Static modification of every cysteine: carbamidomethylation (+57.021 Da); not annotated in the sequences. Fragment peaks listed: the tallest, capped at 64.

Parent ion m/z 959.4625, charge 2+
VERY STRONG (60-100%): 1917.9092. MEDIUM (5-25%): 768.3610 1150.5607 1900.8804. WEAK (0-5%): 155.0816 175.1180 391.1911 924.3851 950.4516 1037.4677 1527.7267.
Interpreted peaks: 175.1180 (y1 +R), 391.1911 (y3 +SE), 924.3851 (y7), 1037.4677 (y8 +L), 1150.5607 (y9 +I), 155.0816 (b2 +GP), 768.3610 (b7), 1527.7267 (b13), 950.4516 (p-H2O++), 1917.9092 (p)
Peptide call: GPVRENDILCLMESER (prob. 90%)
Elemental formula: C78H132N24O28S2; Theoretical neutral mass: 1916.9084 Da; Precursor mass error: +1.1 ppm; Backbone bonds with an ion: 6 of 15; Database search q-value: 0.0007; Protein match: Ribosomal 40S subunit protein S28B (DASC09_003420, A0AAV5QEH0); Measured neutral mass: 1916.910 Da; Order not shown by the fragments: G1-P2, V3-D7, C10-E13, S14-E15

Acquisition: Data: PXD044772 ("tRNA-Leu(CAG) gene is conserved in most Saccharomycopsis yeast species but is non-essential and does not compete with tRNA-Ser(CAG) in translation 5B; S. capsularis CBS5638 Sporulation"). Organism(s): Saccharomycopsis capsularis. The sample: strain: CBS5638; material: cells; treatment: sporulation; time: 24 days; medium: YM agar. enzyme=trypsin. Mass spectrometer used: Q Exactive. Fragment m/z values are singly charged equivalents where a charge could be assigned, and as recorded otherwise.